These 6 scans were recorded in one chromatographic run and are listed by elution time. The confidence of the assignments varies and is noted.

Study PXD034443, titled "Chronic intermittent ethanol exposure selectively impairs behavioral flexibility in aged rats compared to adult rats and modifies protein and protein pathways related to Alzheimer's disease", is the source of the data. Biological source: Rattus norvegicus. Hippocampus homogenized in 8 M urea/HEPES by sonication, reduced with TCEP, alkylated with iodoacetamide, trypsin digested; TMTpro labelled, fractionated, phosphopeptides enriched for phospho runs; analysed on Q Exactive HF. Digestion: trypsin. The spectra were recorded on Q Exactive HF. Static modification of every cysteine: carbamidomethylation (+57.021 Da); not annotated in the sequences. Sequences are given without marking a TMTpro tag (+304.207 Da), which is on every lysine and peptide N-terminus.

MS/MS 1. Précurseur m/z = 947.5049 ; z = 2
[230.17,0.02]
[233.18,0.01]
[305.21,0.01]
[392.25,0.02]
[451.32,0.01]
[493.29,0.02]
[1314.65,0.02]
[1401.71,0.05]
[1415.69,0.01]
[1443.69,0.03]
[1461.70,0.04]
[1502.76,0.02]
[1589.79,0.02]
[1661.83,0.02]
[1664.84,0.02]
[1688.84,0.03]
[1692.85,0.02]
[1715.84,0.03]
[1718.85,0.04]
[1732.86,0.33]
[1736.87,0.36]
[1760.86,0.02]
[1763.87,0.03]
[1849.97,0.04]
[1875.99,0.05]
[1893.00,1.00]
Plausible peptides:
  STPSQVTSAEEK and a sodium ion in place of a proton (+21.982 Da), position not fixed by the fragments (prob. 0.40)
  none of these (prob. 0.60)
Peak labels:
[230.17,0.02] unassigned
[233.18,0.01] unassigned
[305.21,0.01] tag ion
[392.25,0.02] b1
[451.32,0.01] y1
[493.29,0.02] b2
[1314.65,0.02] b10
[1401.71,0.05] y10
[1415.69,0.01] a11
[1443.69,0.03] b11
[1461.70,0.04] unassigned
[1502.76,0.02] y11
[1589.79,0.02] unassigned
[1661.83,0.02] unassigned
[1664.84,0.02] unassigned
[1688.84,0.03] unassigned
[1692.85,0.02] unassigned
[1715.84,0.03] unassigned
[1718.85,0.04] unassigned
[1732.86,0.33] unassigned
[1736.87,0.36] unassigned
[1760.86,0.02] unassigned
[1763.87,0.03] unassigned
[1849.97,0.04] unassigned
[1875.99,0.05] unassigned
[1893.00,1.00] unassigned

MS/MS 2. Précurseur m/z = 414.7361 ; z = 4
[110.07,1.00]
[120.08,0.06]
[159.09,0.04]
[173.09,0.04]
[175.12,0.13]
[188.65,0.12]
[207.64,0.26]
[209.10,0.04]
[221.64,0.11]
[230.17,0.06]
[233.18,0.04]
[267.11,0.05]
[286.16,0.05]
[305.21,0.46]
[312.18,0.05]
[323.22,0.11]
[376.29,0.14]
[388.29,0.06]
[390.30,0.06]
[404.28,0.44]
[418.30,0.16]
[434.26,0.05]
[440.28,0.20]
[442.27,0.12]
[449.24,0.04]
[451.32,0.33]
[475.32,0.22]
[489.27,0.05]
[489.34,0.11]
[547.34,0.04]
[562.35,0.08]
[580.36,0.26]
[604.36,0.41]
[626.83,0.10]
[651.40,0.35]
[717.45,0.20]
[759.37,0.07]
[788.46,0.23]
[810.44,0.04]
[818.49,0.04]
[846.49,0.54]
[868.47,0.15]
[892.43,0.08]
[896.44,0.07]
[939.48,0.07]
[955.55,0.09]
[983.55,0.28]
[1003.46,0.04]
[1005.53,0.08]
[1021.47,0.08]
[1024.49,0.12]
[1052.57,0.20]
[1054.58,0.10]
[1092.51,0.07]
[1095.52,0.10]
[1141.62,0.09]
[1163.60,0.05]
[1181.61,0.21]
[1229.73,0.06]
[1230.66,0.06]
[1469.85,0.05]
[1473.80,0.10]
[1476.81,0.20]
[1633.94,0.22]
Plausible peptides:
  VAEIEHAEK, carrying a sodium ion in place of a proton (+21.982 Da) at an undetermined site (prob. 0.90)
Protein match: T-complex protein 1 subunit beta (Cct2, Q5XIM9)
Peak labels:
[110.07,1.00] H immonium
[120.08,0.06] unassigned
[159.09,0.04] unassigned
[173.09,0.04] unassigned
[175.12,0.13] unassigned
[188.65,0.12] unassigned
[207.64,0.26] unassigned
[209.10,0.04] internal HA
[221.64,0.11] unassigned
[230.17,0.06] unassigned
[233.18,0.04] unassigned
[267.11,0.05] unassigned
[286.16,0.05] unassigned
[305.21,0.46] tag ion
[312.18,0.05] unassigned
[323.22,0.11] unassigned
[376.29,0.14] a1
[388.29,0.06] unassigned
[390.30,0.06] unassigned
[404.28,0.44] b1
[418.30,0.16] unassigned
[434.26,0.05] unassigned
[440.28,0.20] unassigned
[442.27,0.12] unassigned
[449.24,0.04] unassigned
[451.32,0.33] y1
[475.32,0.22] b2
[489.27,0.05] unassigned
[489.34,0.11] unassigned
[547.34,0.04] unassigned
[562.35,0.08] y2-H2O
[580.36,0.26] y2
[604.36,0.41] b3
[626.83,0.10] y8++
[651.40,0.35] y3
[717.45,0.20] b4
[759.37,0.07] unassigned
[788.46,0.23] y4
[810.44,0.04] unassigned
[818.49,0.04] unassigned
[846.49,0.54] unassigned
[868.47,0.15] b5
[892.43,0.08] unassigned
[896.44,0.07] unassigned
[939.48,0.07] y5
[955.55,0.09] unassigned
[983.55,0.28] unassigned
[1003.46,0.04] unassigned
[1005.53,0.08] b6
[1021.47,0.08] unassigned
[1024.49,0.12] unassigned
[1052.57,0.20] y6
[1054.58,0.10] unassigned
[1092.51,0.07] unassigned
[1095.52,0.10] unassigned
[1141.62,0.09] unassigned
[1163.60,0.05] y7-H2O
[1181.61,0.21] y7
[1229.73,0.06] unassigned
[1230.66,0.06] unassigned
[1469.85,0.05] unassigned
[1473.80,0.10] unassigned
[1476.81,0.20] unassigned
[1633.94,0.22] unassigned

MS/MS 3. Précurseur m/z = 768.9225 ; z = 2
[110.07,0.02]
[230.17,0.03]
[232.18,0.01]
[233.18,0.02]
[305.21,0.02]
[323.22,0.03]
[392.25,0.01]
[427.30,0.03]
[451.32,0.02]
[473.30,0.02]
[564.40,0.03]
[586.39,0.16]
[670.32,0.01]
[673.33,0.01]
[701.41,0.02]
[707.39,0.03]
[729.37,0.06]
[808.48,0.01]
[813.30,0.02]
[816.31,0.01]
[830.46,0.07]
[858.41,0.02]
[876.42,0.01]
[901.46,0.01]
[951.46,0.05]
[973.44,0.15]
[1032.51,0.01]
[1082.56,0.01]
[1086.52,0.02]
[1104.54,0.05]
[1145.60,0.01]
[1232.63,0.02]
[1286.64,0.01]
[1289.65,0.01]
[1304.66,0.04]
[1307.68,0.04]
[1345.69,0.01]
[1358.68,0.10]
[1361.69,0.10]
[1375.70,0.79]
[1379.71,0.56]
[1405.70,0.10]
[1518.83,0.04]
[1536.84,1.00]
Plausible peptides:
  SLSDEDLK + a sodium ion in place of a proton (+21.982 Da) (site open) (prob. 0.40)
  none of these (prob. 0.60)
Peak labels:
[110.07,0.02] unassigned
[230.17,0.03] unassigned
[232.18,0.01] unassigned
[233.18,0.02] unassigned
[305.21,0.02] tag ion
[323.22,0.03] unassigned
[392.25,0.01] b1
[427.30,0.03] unassigned
[451.32,0.02] y1
[473.30,0.02] unassigned
[564.40,0.03] y2
[586.39,0.16] unassigned
[670.32,0.01] unassigned
[673.33,0.01] unassigned
[701.41,0.02] y3
[707.39,0.03] b4
[729.37,0.06] unassigned
[808.48,0.01] unassigned
[813.30,0.02] unassigned
[816.31,0.01] unassigned
[830.46,0.07] y4
[858.41,0.02] unassigned
[876.42,0.01] unassigned
[901.46,0.01] unassigned
[951.46,0.05] unassigned
[973.44,0.15] b6
[1032.51,0.01] y6
[1082.56,0.01] unassigned
[1086.52,0.02] b7
[1104.54,0.05] unassigned
[1145.60,0.01] y7
[1232.63,0.02] unassigned
[1286.64,0.01] unassigned
[1289.65,0.01] unassigned
[1304.66,0.04] unassigned
[1307.68,0.04] unassigned
[1345.69,0.01] unassigned
[1358.68,0.10] unassigned
[1361.69,0.10] unassigned
[1375.70,0.79] unassigned
[1379.71,0.56] unassigned
[1405.70,0.10] unassigned
[1518.83,0.04] unassigned
[1536.84,1.00] precursor

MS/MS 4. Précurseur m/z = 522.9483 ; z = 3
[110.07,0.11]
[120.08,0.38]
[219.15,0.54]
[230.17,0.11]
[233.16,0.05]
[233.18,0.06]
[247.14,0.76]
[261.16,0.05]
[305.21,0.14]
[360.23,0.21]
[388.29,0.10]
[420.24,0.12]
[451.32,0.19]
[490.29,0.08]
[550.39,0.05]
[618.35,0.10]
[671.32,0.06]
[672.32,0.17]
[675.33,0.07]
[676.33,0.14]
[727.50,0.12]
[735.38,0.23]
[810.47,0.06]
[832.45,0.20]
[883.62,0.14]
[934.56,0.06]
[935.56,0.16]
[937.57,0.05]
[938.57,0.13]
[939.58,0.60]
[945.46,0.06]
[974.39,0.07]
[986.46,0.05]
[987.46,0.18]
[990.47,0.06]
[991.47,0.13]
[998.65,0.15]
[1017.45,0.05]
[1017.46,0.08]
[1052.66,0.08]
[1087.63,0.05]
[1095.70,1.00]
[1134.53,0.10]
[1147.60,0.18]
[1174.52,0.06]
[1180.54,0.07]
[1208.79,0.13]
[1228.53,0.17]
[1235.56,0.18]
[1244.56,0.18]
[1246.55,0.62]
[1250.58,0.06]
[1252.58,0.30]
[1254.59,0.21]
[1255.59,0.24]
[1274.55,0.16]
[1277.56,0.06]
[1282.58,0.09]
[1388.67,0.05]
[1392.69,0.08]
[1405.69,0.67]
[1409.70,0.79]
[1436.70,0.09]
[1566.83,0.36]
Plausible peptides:
  DSLDMEVK with a sodium ion in place of a proton (+21.982 Da); the site is not settled (prob. 0.40)
  none of these (prob. 0.60)
Peak labels:
[110.07,0.11] unassigned
[120.08,0.38] unassigned
[219.15,0.54] unassigned
[230.17,0.11] unassigned
[233.16,0.05] unassigned
[233.18,0.06] unassigned
[247.14,0.76] unassigned
[261.16,0.05] unassigned
[305.21,0.14] tag ion
[360.23,0.21] unassigned
[388.29,0.10] unassigned
[420.24,0.12] b1
[451.32,0.19] y1
[490.29,0.08] unassigned
[550.39,0.05] y2
[618.35,0.10] unassigned
[671.32,0.06] unassigned
[672.32,0.17] unassigned
[675.33,0.07] unassigned
[676.33,0.14] unassigned
[727.50,0.12] unassigned
[735.38,0.23] b4
[810.47,0.06] unassigned
[832.45,0.20] y4
[883.62,0.14] unassigned
[934.56,0.06] unassigned
[935.56,0.16] unassigned
[937.57,0.05] unassigned
[938.57,0.13] unassigned
[939.58,0.60] unassigned
[945.46,0.06] unassigned
[974.39,0.07] unassigned
[986.46,0.05] unassigned
[987.46,0.18] unassigned
[990.47,0.06] unassigned
[991.47,0.13] unassigned
[998.65,0.15] unassigned
[1017.45,0.05] b6
[1017.46,0.08] unassigned
[1052.66,0.08] unassigned
[1087.63,0.05] unassigned
[1095.70,1.00] unassigned
[1134.53,0.10] unassigned
[1147.60,0.18] y7
[1174.52,0.06] unassigned
[1180.54,0.07] unassigned
[1208.79,0.13] unassigned
[1228.53,0.17] unassigned
[1235.56,0.18] unassigned
[1244.56,0.18] unassigned
[1246.55,0.62] unassigned
[1250.58,0.06] unassigned
[1252.58,0.30] unassigned
[1254.59,0.21] unassigned
[1255.59,0.24] unassigned
[1274.55,0.16] unassigned
[1277.56,0.06] unassigned
[1282.58,0.09] unassigned
[1388.67,0.05] unassigned
[1392.69,0.08] unassigned
[1405.69,0.67] unassigned
[1409.70,0.79] unassigned
[1436.70,0.09] unassigned
[1566.83,0.36] precursor

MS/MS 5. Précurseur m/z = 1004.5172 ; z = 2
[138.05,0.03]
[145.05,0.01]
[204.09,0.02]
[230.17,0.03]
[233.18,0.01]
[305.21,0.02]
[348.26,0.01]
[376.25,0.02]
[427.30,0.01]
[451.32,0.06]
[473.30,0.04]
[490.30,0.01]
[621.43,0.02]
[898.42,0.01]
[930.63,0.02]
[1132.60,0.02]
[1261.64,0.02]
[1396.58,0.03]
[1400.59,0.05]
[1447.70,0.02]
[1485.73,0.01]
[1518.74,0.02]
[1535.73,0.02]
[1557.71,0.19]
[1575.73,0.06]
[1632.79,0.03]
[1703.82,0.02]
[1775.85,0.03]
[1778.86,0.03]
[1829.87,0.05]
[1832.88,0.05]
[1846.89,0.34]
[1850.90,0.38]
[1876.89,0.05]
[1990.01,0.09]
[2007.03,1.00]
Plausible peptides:
  ANAGEESVMNLDK plus a sodium ion in place of a proton (+21.982 Da), site not determined (prob. 0.40)
  none of these (prob. 0.60)
Peak labels:
[138.05,0.03] unassigned
[145.05,0.01] unassigned
[204.09,0.02] unassigned
[230.17,0.03] unassigned
[233.18,0.01] unassigned
[305.21,0.02] tag ion
[348.26,0.01] a1
[376.25,0.02] b1
[427.30,0.01] unassigned
[451.32,0.06] y1
[473.30,0.04] unassigned
[490.30,0.01] b2
[621.43,0.02] unassigned
[898.42,0.01] unassigned
[930.63,0.02] unassigned
[1132.60,0.02] y7
[1261.64,0.02] y8
[1396.58,0.03] unassigned
[1400.59,0.05] unassigned
[1447.70,0.02] y10
[1485.73,0.01] unassigned
[1518.74,0.02] y11
[1535.73,0.02] unassigned
[1557.71,0.19] b12
[1575.73,0.06] unassigned
[1632.79,0.03] y12
[1703.82,0.02] unassigned
[1775.85,0.03] unassigned
[1778.86,0.03] unassigned
[1829.87,0.05] unassigned
[1832.88,0.05] unassigned
[1846.89,0.34] unassigned
[1850.90,0.38] unassigned
[1876.89,0.05] unassigned
[1990.01,0.09] unassigned
[2007.03,1.00] unassigned

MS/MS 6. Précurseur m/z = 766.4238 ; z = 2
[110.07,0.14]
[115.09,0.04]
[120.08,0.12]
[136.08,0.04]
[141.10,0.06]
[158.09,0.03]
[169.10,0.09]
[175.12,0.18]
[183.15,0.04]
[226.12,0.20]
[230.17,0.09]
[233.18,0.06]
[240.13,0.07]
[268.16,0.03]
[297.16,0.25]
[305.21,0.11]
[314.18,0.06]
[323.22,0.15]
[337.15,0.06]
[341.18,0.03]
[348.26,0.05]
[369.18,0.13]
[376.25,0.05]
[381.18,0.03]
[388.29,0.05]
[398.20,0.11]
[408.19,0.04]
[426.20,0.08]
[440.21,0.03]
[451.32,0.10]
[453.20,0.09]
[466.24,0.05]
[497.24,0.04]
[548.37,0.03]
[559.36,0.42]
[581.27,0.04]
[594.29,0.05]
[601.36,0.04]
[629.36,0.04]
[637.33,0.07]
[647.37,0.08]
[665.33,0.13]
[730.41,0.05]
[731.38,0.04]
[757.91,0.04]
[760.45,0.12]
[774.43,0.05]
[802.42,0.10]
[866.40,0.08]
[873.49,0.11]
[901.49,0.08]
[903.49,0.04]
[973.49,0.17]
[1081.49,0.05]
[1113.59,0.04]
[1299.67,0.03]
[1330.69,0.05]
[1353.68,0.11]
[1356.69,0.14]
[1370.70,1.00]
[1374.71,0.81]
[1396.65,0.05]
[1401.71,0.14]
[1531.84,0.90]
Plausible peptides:
  D(-18.01)NLTQDLGTLR (prob. 0.40)
  none of these (prob. 0.60)
Peak labels:
[110.07,0.14] unassigned
[115.09,0.04] unassigned
[120.08,0.12] unassigned
[136.08,0.04] unassigned
[141.10,0.06] unassigned
[158.09,0.03] y1-NH3
[169.10,0.09] unassigned
[175.12,0.18] y1
[183.15,0.04] unassigned
[226.12,0.20] unassigned
[230.17,0.09] unassigned
[233.18,0.06] unassigned
[240.13,0.07] unassigned
[268.16,0.03] unassigned
[297.16,0.25] unassigned
[305.21,0.11] tag ion
[314.18,0.06] unassigned
[323.22,0.15] unassigned
[337.15,0.06] unassigned
[341.18,0.03] unassigned
[348.26,0.05] unassigned
[369.18,0.13] unassigned
[376.25,0.05] unassigned
[381.18,0.03] unassigned
[388.29,0.05] unassigned
[398.20,0.11] unassigned
[408.19,0.04] unassigned
[426.20,0.08] unassigned
[440.21,0.03] unassigned
[451.32,0.10] unassigned
[453.20,0.09] unassigned
[466.24,0.05] unassigned
[497.24,0.04] unassigned
[548.37,0.03] unassigned
[559.36,0.42] y5
[581.27,0.04] unassigned
[594.29,0.05] unassigned
[601.36,0.04] a3
[629.36,0.04] b3
[637.33,0.07] unassigned
[647.37,0.08] unassigned
[665.33,0.13] unassigned
[730.41,0.05] b4
[731.38,0.04] unassigned
[757.91,0.04] precursor-NH3++
[760.45,0.12] unassigned
[774.43,0.05] unassigned
[802.42,0.10] unassigned
[866.40,0.08] unassigned
[873.49,0.11] unassigned
[901.49,0.08] unassigned
[903.49,0.04] y8
[973.49,0.17] b6
[1081.49,0.05] unassigned
[1113.59,0.04] y10-NH3
[1299.67,0.03] unassigned
[1330.69,0.05] unassigned
[1353.68,0.11] unassigned
[1356.69,0.14] unassigned
[1370.70,1.00] unassigned
[1374.71,0.81] unassigned
[1396.65,0.05] unassigned
[1401.71,0.14] unassigned
[1531.84,0.90] precursor